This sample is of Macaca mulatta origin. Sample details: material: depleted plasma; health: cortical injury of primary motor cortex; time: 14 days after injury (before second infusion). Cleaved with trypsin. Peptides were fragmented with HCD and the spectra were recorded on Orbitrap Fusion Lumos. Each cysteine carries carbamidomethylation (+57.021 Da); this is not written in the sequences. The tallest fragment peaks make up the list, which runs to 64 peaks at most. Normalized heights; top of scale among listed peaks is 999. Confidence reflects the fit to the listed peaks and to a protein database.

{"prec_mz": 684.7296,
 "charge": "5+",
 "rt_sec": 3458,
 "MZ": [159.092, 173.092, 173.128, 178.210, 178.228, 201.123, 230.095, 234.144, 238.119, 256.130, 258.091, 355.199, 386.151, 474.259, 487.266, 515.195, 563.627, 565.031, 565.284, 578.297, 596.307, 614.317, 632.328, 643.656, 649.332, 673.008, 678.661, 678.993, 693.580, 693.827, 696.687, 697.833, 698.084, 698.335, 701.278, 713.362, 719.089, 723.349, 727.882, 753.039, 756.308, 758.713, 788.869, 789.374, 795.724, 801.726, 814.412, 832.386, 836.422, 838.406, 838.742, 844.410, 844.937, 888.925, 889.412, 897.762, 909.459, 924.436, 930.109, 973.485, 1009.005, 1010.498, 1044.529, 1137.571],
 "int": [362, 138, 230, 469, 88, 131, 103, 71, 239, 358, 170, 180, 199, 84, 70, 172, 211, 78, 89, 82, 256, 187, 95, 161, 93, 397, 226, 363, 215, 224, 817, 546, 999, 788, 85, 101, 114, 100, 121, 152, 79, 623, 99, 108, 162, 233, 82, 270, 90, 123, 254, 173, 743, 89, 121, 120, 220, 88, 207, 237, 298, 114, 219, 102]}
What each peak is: y4 487.266; y6 713.362; y7 814.412; y12^2 727.882; y14^2 844.937; y14^3 563.627; y15^2 909.459; y16^2 973.485; y16^3 649.332; y17^2 1009.005; y17^3 673.008; y18^2 1044.529; y18^3 696.687; y19^2 1137.571; y19^3 758.713; y20^3 801.726; y21^3 844.410; y22^3 897.762; y23^3 930.109; b2 173.092; b5 474.259; b7 632.328; b9 889.412; y14-NH3^2 836.422; b3-H2O 256.130; b4-H2O 355.199; b7-H2O 614.317; internal TV-CO 173.128; internal TV 201.123; internal PC-CO 230.095; internal PC 258.091; internal PCQ 386.151; internal PCQE 515.195; internal PCQEW 701.278; imm(W) 159.092
Best candidate: ATTVTGTPCQEWAAQEPHSHRIFTPETNPR, probability 99%
Error: +0.1 ppm
Matched intensity: 54%
Bond coverage: 16 of 29
Species: Macaca mulatta
Measured neutral mass: 3418.612 Da
Order not shown by the fragments: A1-T2, T3-T5, G6-T7, P17-H18, S19-F23, P25-E26, T27-R30